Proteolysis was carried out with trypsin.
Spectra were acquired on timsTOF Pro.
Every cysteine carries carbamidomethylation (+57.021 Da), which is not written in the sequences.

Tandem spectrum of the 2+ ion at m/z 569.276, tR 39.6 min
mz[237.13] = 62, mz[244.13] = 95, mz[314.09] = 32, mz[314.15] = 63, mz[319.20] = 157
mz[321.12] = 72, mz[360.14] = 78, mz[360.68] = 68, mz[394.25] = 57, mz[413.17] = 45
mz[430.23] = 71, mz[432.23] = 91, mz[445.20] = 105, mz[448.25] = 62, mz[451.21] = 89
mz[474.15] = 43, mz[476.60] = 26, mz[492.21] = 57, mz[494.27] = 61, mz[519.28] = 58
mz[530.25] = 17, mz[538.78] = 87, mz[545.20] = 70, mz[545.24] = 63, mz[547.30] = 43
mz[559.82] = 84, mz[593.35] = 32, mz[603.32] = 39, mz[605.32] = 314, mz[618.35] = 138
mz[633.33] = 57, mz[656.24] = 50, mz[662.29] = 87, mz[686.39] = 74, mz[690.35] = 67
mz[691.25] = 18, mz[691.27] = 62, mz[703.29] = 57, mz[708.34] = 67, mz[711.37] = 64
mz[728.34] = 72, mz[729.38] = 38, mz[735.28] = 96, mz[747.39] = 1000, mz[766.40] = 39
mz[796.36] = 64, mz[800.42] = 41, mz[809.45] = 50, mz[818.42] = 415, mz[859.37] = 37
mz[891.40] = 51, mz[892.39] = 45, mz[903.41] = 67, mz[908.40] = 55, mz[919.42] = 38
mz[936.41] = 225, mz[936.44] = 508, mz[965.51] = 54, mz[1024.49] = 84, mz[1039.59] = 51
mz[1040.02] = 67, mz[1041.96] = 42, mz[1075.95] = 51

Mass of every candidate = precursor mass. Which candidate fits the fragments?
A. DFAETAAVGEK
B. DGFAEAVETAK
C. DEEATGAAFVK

B. Count the b and y ions that match: 0 for A, 6 for B and 0 for C.

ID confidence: 99%
Peak identities: 747.39: y7+, 818.42: y8+, 319.20: y3+, 618.35: y6+, 430.23: y4-H2O+, 965.51: y9+, 547.30: y5+, 800.42: y8-H2O+, 729.38: y7-H2O+